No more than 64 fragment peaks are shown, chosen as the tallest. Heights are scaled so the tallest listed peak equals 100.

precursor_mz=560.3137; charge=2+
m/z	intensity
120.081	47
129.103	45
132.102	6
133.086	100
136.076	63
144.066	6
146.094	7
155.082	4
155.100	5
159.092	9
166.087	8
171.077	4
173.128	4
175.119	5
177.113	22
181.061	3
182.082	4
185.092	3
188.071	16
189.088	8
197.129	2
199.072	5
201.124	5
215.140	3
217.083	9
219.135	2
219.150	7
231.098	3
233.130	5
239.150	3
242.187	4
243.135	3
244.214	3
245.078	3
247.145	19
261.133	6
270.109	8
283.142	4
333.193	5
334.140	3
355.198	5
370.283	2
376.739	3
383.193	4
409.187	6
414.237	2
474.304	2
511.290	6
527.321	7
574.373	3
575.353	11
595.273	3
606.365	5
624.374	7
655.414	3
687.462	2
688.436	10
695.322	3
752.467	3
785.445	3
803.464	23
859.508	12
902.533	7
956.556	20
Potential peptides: {"YPGDIKIKW": 0.98}
Modifications: none
Formula: C55H82N12O13
Calculated monoisotopic mass: 1118.6124 Da
Precursor error: +0.4 ppm
Explained intensity: 19%
Source protein: HLA class II histocompatibility antigen, DO beta chain (HLA-DOB, P13765)
Location: 149-157
Species: Homo sapiens
Marked peaks:
| m/z | ion |
|---|---|
| 136.08 | imm. Y |
| 159.09 | imm. W |
| 233.13 | a2 |
| 333.19 | y2 |
| 574.37 | y4 |
| 687.46 | y5 |
| 859.51 | y7 |
| 956.56 | y8 |

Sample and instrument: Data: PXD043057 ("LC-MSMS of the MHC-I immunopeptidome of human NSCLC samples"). The material is from Homo sapiens. Digestion enzyme: none used. Instrument used: orbitrap.